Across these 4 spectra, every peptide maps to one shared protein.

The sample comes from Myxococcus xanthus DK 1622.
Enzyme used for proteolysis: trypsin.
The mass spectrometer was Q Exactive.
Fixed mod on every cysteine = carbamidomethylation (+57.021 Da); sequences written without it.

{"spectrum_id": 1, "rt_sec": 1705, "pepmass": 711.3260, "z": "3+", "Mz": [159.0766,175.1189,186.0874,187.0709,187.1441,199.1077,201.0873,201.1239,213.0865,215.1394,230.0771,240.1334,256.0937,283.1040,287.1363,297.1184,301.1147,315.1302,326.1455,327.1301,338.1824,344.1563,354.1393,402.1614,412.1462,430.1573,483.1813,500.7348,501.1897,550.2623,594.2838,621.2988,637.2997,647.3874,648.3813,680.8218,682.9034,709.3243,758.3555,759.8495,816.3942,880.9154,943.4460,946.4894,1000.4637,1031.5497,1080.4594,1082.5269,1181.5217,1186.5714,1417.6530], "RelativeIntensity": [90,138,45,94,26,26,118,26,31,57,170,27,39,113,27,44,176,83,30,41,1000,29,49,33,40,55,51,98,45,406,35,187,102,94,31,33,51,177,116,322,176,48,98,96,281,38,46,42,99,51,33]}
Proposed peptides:
- ADGGAEITGSSSVGGQHAPDYR, 99%
Peak identities: y2 338.1824; y4 550.2623; y15++ 759.8495; y9 1000.4637; y5 621.2988; y14++ 709.3243; y16++ 816.3942; b4 301.1147; internal-DGG 230.0771; y1 175.1189; internal-AE 201.0873; y6 758.3555; b4-H2O 283.1040; y12++ 637.2997; y9++ 500.7348; y8 943.4460; b2 187.0709; a2 159.0766; internal-GGAE 315.1302; internal-IT 215.1394; b6-H2O 483.1813; y11 1186.5714; b5-H2O 354.1393; y17++ 880.9154; internal-GQ 186.0874; b6 501.1897; y13++ 680.8218; y14 1417.6530; internal-PD 213.0865; internal-IT-CO 187.1441

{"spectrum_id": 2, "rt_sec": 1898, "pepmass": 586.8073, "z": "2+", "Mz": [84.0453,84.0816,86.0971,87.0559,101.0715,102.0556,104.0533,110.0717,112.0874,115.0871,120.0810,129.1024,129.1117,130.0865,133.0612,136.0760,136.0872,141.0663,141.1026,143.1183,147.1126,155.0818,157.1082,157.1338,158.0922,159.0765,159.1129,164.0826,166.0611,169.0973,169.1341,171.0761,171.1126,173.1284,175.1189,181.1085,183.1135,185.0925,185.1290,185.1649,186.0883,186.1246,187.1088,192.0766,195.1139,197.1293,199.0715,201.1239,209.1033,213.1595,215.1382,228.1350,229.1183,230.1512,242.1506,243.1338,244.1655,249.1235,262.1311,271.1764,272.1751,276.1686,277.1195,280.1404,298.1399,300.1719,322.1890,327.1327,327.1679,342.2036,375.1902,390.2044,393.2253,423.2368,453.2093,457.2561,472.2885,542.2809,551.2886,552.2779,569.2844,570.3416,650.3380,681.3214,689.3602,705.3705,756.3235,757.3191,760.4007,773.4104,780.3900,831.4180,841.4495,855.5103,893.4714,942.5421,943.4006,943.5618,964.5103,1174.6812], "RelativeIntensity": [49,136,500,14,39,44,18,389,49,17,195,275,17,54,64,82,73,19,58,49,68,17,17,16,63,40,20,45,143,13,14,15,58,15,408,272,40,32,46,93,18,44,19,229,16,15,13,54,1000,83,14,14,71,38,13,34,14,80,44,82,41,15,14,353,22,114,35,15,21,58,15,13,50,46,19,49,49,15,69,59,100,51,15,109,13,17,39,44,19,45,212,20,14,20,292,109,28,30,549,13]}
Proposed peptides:
- AHALVEETFR, 99%
Peak identities: b2 209.1033; y8 964.5103; imm L/I 86.0971; y1 175.1189; imm H 110.0717; b3 280.1404; y7 893.4714; a2 181.1085; y6 780.3900; imm F 120.0810; y5 681.3214; internal-LV-CO 185.1649; internal-LV 213.1595; internal-TF 249.1235; internal-VE 229.1183; y9++ 551.2886; y1-NH3 158.0922; y4 552.2779; internal-LVE 342.2036; internal-VE-CO 201.1239; b4 393.2253; imm E-H2O 84.0453; imm R-NH3 112.0874; internal-AL 185.1290; y3 423.2368; imm E 102.0556; b3-H2O 262.1311; y2 322.1890; y1-H2O 157.1082; internal-AL-CO 157.1338; y9-H2O++ 542.2809

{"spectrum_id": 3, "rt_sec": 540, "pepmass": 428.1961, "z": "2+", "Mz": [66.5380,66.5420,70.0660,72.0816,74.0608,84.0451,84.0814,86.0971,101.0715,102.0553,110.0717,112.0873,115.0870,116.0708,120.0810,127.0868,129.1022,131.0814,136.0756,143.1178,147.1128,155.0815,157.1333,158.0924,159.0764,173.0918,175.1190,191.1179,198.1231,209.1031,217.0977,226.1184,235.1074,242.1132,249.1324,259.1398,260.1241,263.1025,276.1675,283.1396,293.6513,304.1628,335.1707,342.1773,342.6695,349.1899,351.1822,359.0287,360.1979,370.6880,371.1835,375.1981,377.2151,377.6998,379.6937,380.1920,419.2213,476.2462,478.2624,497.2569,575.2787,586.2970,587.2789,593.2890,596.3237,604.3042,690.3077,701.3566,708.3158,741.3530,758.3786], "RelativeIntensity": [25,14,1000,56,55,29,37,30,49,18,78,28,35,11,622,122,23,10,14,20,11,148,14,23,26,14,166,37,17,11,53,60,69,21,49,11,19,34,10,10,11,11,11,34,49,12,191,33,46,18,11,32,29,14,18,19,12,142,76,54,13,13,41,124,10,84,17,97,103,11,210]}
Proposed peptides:
- FDDTTTR, 99%
Peak identities: imm F 120.0810; y1 175.1190; y5 593.2890; y6 708.3158; y4 478.2624; a2 235.1074; imm T 74.0608; b2 263.1025; y3 377.2151; imm R-NH3 112.0873; y1-NH3 158.0924; y6-H2O 690.3077; y5-H2O 575.2787; y2-NH3 259.1398; y2 276.1675

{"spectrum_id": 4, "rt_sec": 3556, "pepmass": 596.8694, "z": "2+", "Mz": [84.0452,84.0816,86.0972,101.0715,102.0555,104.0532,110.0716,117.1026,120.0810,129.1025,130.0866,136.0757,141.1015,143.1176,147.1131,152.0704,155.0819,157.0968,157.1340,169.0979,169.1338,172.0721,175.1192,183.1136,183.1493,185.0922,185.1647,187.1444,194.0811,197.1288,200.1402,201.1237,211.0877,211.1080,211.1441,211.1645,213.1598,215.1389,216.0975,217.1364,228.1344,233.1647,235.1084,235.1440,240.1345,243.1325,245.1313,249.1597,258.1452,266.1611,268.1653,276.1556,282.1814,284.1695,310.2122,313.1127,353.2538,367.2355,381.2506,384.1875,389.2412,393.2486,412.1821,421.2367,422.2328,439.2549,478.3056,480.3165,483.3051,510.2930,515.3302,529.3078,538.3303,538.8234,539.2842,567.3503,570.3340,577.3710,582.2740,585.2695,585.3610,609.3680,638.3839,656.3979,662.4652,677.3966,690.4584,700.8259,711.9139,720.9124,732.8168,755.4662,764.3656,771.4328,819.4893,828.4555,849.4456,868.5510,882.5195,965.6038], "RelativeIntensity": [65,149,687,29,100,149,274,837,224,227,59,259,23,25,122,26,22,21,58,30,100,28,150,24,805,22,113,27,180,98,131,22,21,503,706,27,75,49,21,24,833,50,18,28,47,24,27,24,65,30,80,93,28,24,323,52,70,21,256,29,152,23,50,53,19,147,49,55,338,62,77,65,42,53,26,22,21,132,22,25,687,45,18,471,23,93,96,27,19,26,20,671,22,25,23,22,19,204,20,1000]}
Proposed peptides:
- VQPLVAPVLEK, 99%
Peak identities: y9 965.6038; b2 228.1344; internal-PL-CO 183.1493; internal-PL 211.1441; imm L/I 86.0972; y5 585.3610; y7 755.4662; b2-NH3 211.1080; y6 656.3979; y9++ 483.3051; internal-PLV 310.2122; internal-PLVA 381.2506; y1-H2O 129.1025; y8 868.5510; y3 389.2412; imm K-NH3 84.0816; internal-PVLE 439.2549; internal-PLVAPV 577.3710; a2 200.1402; y1 147.1131; internal-LV-CO 185.1647; internal-PV-CO 169.1338; imm E 102.0555; internal-PV 197.1288; y2 276.1556; internal-VAP 268.1653; internal-LV 213.1598; imm E-H2O 84.0452; y2-H2O 258.1452; y1-NH3 130.0866; y10-NH3++ 538.8234; internal-LE-CO 215.1389; internal-PLVAP 478.3056; y10-H2O++ 538.3303; internal-AP 169.0979; imm Q 101.0715; internal-LE 243.1325; internal-AP-CO 141.1015; y5-H2O 567.3503; internal-VAPV 367.2355; y6-H2O 638.3839

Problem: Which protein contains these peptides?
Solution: Conserved domain protein (MXAN_1193, Q1DD21).

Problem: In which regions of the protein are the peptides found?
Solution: VQPLVAPVLEK (394-404), AHALVEETFR (428-437), FDDTTTR (474-480), ADGGAEITGSSSVGGQHAPDYR (1014-1035).

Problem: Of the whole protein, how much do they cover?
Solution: 4% coverage, from 50 of 1219 residues.